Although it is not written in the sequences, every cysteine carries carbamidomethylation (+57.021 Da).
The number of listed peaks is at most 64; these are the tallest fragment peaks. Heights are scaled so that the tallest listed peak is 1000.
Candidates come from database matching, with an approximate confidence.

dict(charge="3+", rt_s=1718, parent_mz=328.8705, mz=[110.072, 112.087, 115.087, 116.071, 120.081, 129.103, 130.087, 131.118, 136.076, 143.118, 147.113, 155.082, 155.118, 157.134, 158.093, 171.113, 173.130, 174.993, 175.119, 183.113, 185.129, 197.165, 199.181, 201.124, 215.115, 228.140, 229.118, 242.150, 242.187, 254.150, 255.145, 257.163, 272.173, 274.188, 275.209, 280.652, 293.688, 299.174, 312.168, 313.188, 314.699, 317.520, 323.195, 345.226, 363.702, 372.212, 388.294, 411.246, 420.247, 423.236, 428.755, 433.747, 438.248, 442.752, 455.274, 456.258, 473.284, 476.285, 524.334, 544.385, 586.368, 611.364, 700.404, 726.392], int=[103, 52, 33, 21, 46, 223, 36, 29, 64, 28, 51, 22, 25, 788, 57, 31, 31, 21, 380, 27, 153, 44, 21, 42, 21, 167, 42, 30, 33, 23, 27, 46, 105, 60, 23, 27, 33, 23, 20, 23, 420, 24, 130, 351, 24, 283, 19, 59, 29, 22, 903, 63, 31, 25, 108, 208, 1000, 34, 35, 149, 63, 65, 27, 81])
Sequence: KLDSLRPR, 0.99
Modified residues: none; Precursor mass error: +2.1 ppm; Matched intensity: 37%; Cleavages seen: 5 of 7; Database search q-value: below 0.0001; Residues the ladder does not order: S4-R6
Marked peaks: 112.087 -> imm R-17, 158.093 -> y1-17, 175.119 -> y1, 242.187 -> b2, 255.145 -> y2-17, 272.173 -> y2, 314.699 -> y5^2, 323.195 -> prec-17^3, 363.702 -> y6-17^2, 372.212 -> y6^2, 411.246 -> y3-17, 428.755 -> y7^2, 524.334 -> y4-17, 611.364 -> y5-17, 726.392 -> y6-17

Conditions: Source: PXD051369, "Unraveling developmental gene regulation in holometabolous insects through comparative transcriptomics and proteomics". Taxon: Bombyx mori. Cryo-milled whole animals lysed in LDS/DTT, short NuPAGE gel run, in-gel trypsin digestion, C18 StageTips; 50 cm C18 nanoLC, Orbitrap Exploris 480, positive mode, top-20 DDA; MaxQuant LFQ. Protease: trypsin. Acquisition: HCD on Orbitrap Exploris 480.